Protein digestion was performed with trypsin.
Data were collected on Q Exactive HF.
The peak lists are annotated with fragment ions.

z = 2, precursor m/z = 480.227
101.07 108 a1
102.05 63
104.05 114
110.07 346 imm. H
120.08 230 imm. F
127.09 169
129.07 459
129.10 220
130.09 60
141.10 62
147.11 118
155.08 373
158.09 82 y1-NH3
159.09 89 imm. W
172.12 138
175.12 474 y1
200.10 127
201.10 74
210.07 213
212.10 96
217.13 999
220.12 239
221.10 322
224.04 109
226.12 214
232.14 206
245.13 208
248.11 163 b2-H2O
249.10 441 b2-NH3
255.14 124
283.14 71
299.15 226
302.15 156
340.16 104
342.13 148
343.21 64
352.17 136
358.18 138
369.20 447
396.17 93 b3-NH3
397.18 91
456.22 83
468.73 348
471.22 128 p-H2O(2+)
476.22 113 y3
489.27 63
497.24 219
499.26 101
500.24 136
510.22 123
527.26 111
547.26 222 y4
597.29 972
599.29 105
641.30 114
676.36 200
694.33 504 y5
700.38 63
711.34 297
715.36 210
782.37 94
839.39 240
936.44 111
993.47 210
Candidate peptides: {"QHFAWDR": 0.98}
Modified residues: none | Molecular formula: C44H58N14O11 | Intensity explained: 23% | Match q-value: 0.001 | Residues whose order the peaks leave open: Q1-H2, W5-D6